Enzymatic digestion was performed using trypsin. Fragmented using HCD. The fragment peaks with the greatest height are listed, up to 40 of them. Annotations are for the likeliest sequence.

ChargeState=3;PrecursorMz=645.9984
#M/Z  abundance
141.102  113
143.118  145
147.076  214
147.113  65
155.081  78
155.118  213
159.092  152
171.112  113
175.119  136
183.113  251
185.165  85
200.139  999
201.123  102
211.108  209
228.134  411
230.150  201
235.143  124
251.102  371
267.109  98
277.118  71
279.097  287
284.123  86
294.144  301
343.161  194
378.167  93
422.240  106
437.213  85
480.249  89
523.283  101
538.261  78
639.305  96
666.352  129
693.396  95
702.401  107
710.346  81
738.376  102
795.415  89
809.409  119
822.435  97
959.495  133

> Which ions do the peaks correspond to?
147.08 → y1+
294.14 → y2+
422.24 → y3+
523.28 → y4+
693.40 → y6+
822.44 → y7+
959.50 → y8+
480.25 → y8++
666.35 → y12++
228.13 → b2+
343.16 → b3+
277.12 → y2-NH3+
211.11 → b2-NH3+
200.14 → a2+
143.12 → internal VA-CO
171.11 → internal VA
183.11 → internal SI-H2O
201.12 → internal SI
230.15 → internal TK
251.10 → internal DY-CO
267.11 → internal HE
279.10 → internal DY
378.17 → internal DYV
437.21 → internal HEAV

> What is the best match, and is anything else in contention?
NLDYVATSIHEAVTKFQ (prob. 99%)

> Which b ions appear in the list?
b2 and b3.